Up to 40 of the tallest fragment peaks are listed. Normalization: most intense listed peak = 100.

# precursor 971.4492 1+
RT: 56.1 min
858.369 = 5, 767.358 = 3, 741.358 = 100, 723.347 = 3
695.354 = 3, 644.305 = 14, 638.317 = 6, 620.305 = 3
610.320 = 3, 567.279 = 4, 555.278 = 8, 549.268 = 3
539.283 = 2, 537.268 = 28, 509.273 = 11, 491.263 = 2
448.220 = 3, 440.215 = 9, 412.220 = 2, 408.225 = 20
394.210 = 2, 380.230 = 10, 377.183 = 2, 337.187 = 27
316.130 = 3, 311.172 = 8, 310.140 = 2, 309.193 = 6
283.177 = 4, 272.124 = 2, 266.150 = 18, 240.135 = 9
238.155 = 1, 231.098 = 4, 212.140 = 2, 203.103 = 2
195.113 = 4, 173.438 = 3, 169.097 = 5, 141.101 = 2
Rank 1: TEPPAAAEW
How sure: high, 99%
PTMs: none; Error: +2.4 ppm; Observed mass: 970.442 Da; Residues the ladder does not order: T1-E2, P4-A6
What each peak is:
141.101: internal-PA-CO
169.097: internal-PA
195.113: internal-PP
203.103: a2
231.098: b2
240.135: internal-PAA
266.150: internal-PPA
272.124: internal-AAE
311.172: internal-PAAA
316.130: y2-H2O
337.187: internal-PPAA
408.225: internal-PPAAA
440.215: internal-PAAAE
537.268: internal-PPAAAE
539.283: a6
549.268: b6-H2O
567.279: b6
610.320: a7
620.305: b7-H2O
638.317: b7
644.305: y6
723.347: y7-H2O
741.358: y7
767.358: b8

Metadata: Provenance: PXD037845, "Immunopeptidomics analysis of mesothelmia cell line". The origin of the sample is Homo sapiens. The samples were not digested with a protease. The mass spectrometer was Orbitrap Fusion.